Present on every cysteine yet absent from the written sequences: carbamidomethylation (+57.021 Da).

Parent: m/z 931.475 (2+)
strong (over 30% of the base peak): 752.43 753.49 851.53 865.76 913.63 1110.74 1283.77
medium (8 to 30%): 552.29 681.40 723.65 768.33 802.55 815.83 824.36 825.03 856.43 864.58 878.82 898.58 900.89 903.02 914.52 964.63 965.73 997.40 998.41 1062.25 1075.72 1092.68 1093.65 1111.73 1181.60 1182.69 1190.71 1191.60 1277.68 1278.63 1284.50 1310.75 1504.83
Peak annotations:
ion	m/z
y(8)	752.43
b(10)	1110.74
y(9)	851.53
b(17)++	865.76
y(8) isotope	753.49
y(11)	1092.68
y(6)	552.29
y(7)	681.40
y(13)	1277.68
b(8)	898.58
y(10)	964.63
b(14)	1504.83
b(12)	1310.75
y(13) isotope	1278.63
y(10) isotope	965.73
b(10) isotope	1111.73
Best match: LTLEQGQQLVAEGHPGAN
Conf.: 0.99
Modified residues: none
Elemental formula: C79H128N24O28
Calculated mass: 1860.9330 Da
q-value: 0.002
Termini: one end was not made by the enzyme
Order not fixed by the main ion series: L1-Q5, G6-Q7, G13-H14, P15-A17

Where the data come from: Sample source (organism): Mus musculus. Experimental condition: run type: fraction series; material: brain; extract: whole proteome, in-gel tryptic digest; fraction: 2. Protease for the digest: trypsin. The fragmentation method was CID, and the measurements were made on LTQ Orbitrap. The fragment scans are low resolution (about ±0.5 m/z).